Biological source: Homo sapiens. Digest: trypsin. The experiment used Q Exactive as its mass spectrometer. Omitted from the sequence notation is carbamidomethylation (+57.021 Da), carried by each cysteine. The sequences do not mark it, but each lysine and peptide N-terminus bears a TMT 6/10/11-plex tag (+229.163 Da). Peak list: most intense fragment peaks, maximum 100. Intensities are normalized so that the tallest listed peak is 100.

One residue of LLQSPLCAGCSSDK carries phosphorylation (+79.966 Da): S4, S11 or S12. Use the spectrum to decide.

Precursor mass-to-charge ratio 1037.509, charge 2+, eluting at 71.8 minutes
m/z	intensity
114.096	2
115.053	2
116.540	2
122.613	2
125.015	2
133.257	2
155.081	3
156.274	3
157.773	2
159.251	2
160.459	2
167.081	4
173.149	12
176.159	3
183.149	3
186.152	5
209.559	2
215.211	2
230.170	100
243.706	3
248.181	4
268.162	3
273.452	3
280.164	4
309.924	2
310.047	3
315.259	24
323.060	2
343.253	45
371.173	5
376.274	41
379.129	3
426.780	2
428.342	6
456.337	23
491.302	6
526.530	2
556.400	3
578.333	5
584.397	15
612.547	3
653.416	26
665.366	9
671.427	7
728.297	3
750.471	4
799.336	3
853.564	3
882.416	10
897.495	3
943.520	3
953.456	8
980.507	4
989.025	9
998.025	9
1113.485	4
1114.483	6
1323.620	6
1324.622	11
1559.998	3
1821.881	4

The modified site is S4, giving LLQS[+79.9663]PLCAGCSSDK. The ion evidence from y4 at 665.366, y6 at 882.416 and y7 at 953.456 matches a modified S4 and not a modification on S11. Localization to S4 is in line with y4 at 665.366, y6 at 882.416 and y7 at 953.456; localization to S12 is not.

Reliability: 99%
Explained peaks:
y1 376.274
y2 491.302
y3 578.333
y4 665.366
y6 882.416
y7 953.456
y8 1113.485
y10 1323.620
b1 343.253
b2 456.337
b3 584.397
b4-H3PO4 653.416
b5-H3PO4 750.471
b6-H2O 943.520
a1 315.259
a2 428.342
a3 556.400
internal PLC 371.173
tag ion 230.170